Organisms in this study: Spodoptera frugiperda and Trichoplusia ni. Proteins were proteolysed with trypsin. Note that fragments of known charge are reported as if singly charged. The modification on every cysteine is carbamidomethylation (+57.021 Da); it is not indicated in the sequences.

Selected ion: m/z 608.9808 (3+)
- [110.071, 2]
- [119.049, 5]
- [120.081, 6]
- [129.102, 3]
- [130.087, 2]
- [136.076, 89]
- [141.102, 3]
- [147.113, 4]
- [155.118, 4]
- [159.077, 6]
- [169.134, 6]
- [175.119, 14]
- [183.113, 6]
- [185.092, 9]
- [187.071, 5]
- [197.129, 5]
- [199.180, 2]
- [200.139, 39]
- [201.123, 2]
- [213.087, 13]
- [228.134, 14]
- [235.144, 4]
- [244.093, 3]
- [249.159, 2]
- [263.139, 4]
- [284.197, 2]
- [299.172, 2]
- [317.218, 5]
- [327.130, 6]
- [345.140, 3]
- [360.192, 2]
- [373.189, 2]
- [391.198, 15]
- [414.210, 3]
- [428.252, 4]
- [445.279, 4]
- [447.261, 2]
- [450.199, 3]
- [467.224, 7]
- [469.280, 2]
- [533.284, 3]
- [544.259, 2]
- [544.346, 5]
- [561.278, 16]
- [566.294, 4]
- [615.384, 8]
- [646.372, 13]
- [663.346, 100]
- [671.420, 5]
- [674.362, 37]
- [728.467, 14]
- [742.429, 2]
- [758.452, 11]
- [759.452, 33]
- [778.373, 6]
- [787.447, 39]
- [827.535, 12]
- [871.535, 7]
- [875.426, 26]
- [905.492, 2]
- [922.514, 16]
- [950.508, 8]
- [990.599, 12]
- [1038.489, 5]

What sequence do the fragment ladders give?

The precursor ion (m/z 608.9808, charge 3+) has a neutral mass of 1823.921 Da.

y series (read from the C-terminus; start 19.018, water plus a proton):
y1 175.119: +156.101 = R
y3 467.224: +292.105 = a gap, perhaps E + Y
y4 566.294: +99.070 = V
y5 663.346: +97.052 = P
y6 778.373: +115.027 = D
y7 875.426: +97.053 = P
y8 1038.489: +163.063 = Y
The gap from the last y ion to the whole peptide (MH+) is 786.44, which corresponds to a gap that this step does not resolve

For the b series, read from the N-terminus and start from a proton (1.007):
b ion 414.210: +413.203 = a gap that this step does not resolve
b ion 561.278: +147.068 = F
b ion 674.362: +113.084 = L/I
b ion 787.447: +113.085 = L/I
b ion 950.508: +163.061 = Y

What the steps support is <gap 413.203>FLLYPDPV<gap 292.105>R; they leave the rest open. Read L as L or I.

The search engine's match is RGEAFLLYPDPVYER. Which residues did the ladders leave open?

413.203 = RGEA (calculated 413.202)
292.105 = YE (calculated 292.106)
The peptide's calculated mass is 1823.921 Da.

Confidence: confident, 99%
Peak labels: {"y5": 663.346, "Y immonium": 136.076, "b7": 787.447, "b6": 674.362, "a7": 759.452, "y7": 875.426, "b5": 561.278, "a8": 922.514, "y1": 175.119, "int PD": 213.087, "int PD-CO": 185.092, "b8": 950.508, "y3": 467.224, "F immonium": 120.081, "y6": 778.373, "int PV-CO": 169.134, "int GE-CO": 159.077, "int GE": 187.071, "y8": 1038.489, "int PV": 197.129, "int AFLL": 445.279, "y4": 566.294, "int VY-CO": 235.144, "int VY": 263.139, "y3-NH3": 450.199, "a5": 533.284, "b4": 414.210, "int PVY": 360.192}